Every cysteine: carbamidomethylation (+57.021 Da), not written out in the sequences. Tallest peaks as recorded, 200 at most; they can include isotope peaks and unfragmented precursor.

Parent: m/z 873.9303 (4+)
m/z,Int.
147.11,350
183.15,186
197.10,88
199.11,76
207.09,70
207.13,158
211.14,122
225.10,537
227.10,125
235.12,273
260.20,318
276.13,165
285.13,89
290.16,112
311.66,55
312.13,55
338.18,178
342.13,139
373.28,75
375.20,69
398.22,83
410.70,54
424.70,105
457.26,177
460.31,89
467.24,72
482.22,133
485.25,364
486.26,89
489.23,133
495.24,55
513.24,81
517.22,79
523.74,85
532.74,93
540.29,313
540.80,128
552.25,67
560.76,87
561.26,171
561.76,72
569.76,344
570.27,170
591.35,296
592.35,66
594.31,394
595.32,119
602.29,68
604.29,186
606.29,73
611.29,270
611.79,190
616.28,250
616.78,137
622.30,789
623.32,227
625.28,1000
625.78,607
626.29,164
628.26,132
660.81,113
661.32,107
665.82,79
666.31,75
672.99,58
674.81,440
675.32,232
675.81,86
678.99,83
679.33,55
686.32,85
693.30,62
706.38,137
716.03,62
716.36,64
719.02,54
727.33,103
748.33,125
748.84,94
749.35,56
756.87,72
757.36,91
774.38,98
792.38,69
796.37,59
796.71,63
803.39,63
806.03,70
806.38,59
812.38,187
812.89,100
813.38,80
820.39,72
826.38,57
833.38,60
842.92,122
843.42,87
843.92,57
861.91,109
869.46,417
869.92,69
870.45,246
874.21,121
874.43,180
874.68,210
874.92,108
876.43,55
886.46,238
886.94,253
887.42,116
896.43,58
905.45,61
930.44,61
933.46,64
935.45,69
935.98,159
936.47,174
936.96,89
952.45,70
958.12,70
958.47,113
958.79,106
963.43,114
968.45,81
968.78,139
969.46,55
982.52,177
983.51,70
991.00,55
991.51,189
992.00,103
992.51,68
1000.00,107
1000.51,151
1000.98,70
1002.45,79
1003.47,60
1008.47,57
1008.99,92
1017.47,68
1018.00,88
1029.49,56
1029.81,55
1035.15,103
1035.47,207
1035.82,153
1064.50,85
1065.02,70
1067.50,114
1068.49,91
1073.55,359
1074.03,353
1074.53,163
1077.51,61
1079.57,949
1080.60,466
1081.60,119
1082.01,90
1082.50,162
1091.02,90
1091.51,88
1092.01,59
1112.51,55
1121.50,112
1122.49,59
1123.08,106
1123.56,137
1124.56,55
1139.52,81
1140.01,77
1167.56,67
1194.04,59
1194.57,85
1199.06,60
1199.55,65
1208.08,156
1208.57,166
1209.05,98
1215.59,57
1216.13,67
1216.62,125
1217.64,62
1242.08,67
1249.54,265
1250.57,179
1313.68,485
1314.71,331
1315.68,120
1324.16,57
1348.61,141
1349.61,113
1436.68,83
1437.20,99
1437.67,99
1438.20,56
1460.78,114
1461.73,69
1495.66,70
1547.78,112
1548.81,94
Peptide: no peptide assigned
Precursor neutral mass: 3491.692 Da

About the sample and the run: The biological source of the sample is Homo sapiens. The study compares the proteome of whole ejaculate with the proteomes of seminal plasma and spermatozoa separated from the same ejaculate. The aim is to judge whether ejaculate can serve as a simple specimen for protein markers of male fertility. Semen came from three healthy normozoospermic fertile donors; each fraction was measured by label-free shotgun proteomics with technical replicate injections. Protease used: trypsin. The mass spectrometer was Q Exactive HF.